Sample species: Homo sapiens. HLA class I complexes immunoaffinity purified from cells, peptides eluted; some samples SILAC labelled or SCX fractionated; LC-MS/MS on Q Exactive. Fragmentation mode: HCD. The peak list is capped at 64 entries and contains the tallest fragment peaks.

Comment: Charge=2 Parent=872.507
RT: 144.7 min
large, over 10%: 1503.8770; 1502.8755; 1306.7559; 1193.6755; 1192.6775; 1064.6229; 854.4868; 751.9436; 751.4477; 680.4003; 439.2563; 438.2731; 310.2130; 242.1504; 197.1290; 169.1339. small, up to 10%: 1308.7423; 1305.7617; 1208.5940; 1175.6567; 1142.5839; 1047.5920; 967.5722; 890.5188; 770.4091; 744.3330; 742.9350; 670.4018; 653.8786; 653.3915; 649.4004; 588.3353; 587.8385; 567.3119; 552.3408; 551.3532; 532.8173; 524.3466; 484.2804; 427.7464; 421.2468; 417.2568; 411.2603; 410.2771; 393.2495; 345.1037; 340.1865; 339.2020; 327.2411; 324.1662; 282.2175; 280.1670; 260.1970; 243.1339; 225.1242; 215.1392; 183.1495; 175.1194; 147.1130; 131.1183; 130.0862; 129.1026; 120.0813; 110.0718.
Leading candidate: LQPVLQ[Deamidated]PLPSPGVGGKR (98%)
PTMs: deamidation on Q6
Elemental formula: C79H134N22O22
Calculated mass: 1743.0043 Da
Bonds covered: 10 of 16
Protein: Collagen alpha-3(VI) chain (COL6A3, P12111)
Taxon: Homo sapiens
Peak identities: {"169.1339": "PV-CO internal", "175.1194": "y1", "197.1290": "PV internal", "215.1392": "LQ[Deamidated]-CO internal", "225.1242": "b2-NH3", "242.1504": "b2", "243.1339": "LQ[Deamidated] internal", "310.2130": "PVL internal", "339.2020": "b3", "340.1865": "LQ[Deamidated]P internal", "410.2771": "a4", "417.2568": "y4", "421.2468": "b4-NH3", "427.7464": "y9 2+", "438.2731": "b4", "439.2563": "PVLQ[Deamidated] internal", "532.8173": "y11 2+", "551.3532": "b5", "588.3353": "y12-H2O 2+", "653.8786": "y13 2+", "670.4018": "y7", "680.4003": "b6", "742.9350": "y15-H2O 2+", "751.9436": "y15 2+", "854.4868": "y9", "967.5722": "y10", "1047.5920": "y11-NH3", "1064.6229": "y11", "1175.6567": "y12-H2O", "1193.6755": "y12", "1306.7559": "y13", "1502.8755": "y15", "1503.8770": "y15 isotope"}